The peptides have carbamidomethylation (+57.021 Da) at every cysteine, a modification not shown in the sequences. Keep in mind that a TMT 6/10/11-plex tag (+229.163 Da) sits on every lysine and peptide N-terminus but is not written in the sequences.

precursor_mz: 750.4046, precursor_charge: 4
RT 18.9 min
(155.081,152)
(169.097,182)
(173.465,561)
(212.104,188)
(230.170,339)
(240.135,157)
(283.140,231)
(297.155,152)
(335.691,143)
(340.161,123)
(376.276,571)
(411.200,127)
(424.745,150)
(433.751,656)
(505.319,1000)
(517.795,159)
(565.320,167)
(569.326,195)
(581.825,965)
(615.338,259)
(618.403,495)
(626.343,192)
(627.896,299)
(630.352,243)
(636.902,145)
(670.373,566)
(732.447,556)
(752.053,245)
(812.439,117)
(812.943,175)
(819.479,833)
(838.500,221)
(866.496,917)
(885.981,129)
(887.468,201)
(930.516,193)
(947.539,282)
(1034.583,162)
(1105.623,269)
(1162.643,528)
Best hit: TTHTPVPAAGPPPSTAGPGQQSNLEK
How sure: 0.99
Modified residues: only the fixed ones
Calculated monoisotopic mass: 2997.5925 Da
Matched intensity: 85%
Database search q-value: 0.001
Taxon: Chaetomium thermophilum
Neutral mass: 2997.589 Da
Stretches of unproven order: T1-H3, P5-V6, P7-A8, P12-G17, P18-Q20
Assigned peaks: 155.081 is internal GP, 169.097 is internal PA, 212.104 is internal GPG, 230.170 is cleaved tag, 240.135 is internal PAA, 283.140 is internal PGQ, 297.155 is internal PAAG, 335.691 is b4 2+, 340.161 is internal THT, 376.276 is y1, 411.200 is internal PGQQ, 424.745 is b6-H2O 2+, 433.751 is b6 2+, 505.319 is y2, 517.795 is b8 2+, 569.326 is b3, 581.825 is b10 2+, 615.338 is y9 2+, 618.403 is y3, 630.352 is b11 2+, 670.373 is b4, 732.447 is y4, 812.439 is b15-H2O 2+, 812.943 is b15-H2O 2+ isotope, 819.479 is y5, 838.500 is a6, 866.496 is b6, 930.516 is y6-NH3, 947.539 is y6, 1034.583 is b8, 1105.623 is b9, 1162.643 is b10

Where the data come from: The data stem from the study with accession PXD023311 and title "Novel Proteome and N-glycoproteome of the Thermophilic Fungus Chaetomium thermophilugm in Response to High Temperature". organism=Thermochaetoides thermophila. Proteins were cut into peptides with trypsin. The peptide ions were fragmented by HCD; the mass spectrometer was Q Exactive Plus.